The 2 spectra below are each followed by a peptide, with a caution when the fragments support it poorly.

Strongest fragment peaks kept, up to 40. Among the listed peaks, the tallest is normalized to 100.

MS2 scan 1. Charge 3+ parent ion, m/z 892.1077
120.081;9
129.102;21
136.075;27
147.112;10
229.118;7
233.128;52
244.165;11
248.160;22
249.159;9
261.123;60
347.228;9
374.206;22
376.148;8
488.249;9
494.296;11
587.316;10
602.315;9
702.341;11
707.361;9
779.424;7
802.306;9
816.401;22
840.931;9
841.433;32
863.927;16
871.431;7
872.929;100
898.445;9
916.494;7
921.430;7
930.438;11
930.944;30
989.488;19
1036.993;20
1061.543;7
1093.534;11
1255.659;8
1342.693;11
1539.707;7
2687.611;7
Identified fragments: 147.112 y1 +K, 248.160 y2 +T, 347.228 y3 +V, 494.296 y4 +F, 779.424 y7 +GEV, 916.494 y8 +H, 1255.659 y11 +PLE, 1342.693 y12 +S, 872.929 y16²⁺, 930.438 y17²⁺ +D, 1036.993 y19²⁺ +NV, 1093.534 y20²⁺ +I, 229.118 b2 +LD, 602.315 b5 +PYI, 129.102 y1-H2O, 840.931 y16-CH4SO²⁺, 863.927 y16-H2O²⁺, 898.445 y17-CH4SO²⁺, 921.430 y17-H2O²⁺, 1061.543 y20-CH4SO²⁺, 233.128 internal PY-CO, 261.123 internal PY, 374.206 internal PYI, 376.148 internal DPY, 488.249 internal PYIN, 587.316 internal PYINV, 702.341 internal PYINVD, 120.081 immonium F, 136.075 immonium Y
First choice: LDPYINVDPGTM(+15.99)SPLEHGEVFVTK
How sure: 80%
Close rivals: IDPYINVDPGTM(+15.99)SPLEHGEVFVTK 20%
Precursor neutral mass: 2673.301 Da

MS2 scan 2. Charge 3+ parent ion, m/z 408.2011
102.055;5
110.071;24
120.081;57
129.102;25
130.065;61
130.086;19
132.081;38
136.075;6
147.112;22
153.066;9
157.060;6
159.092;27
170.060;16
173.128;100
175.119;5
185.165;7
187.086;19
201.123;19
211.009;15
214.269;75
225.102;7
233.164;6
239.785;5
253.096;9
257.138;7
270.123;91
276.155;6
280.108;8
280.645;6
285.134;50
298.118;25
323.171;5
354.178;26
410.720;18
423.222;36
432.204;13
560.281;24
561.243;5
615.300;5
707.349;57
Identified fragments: 147.112 y1 +K, 276.155 y2 +E, 423.222 y3 +F, 560.281 y4 +H, 280.645 y4²⁺, 707.349 y5 +F, 354.178 y5²⁺, 410.720 y6²⁺ +L, 129.102 y1-H2O, 130.086 y1-NH3, 298.118 b2-H2O, 102.055 a1, 432.204 internal FHF, 561.243 internal FHFE, 110.071 immonium H, 120.081 immonium F, 159.092 immonium W
First choice: EWSLFHFEK
How sure: 50%
Close rivals: EWSIFHFEK 50%
Precursor neutral mass: 1221.581 Da

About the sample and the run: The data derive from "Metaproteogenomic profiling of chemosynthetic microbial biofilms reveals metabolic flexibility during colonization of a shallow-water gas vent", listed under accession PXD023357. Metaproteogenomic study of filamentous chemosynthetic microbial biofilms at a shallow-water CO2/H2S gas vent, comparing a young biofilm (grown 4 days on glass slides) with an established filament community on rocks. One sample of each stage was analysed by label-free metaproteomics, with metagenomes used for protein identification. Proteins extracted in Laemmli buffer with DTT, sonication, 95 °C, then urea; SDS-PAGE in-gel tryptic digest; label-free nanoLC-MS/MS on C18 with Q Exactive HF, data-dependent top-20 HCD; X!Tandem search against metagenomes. Digestion protease: trypsin.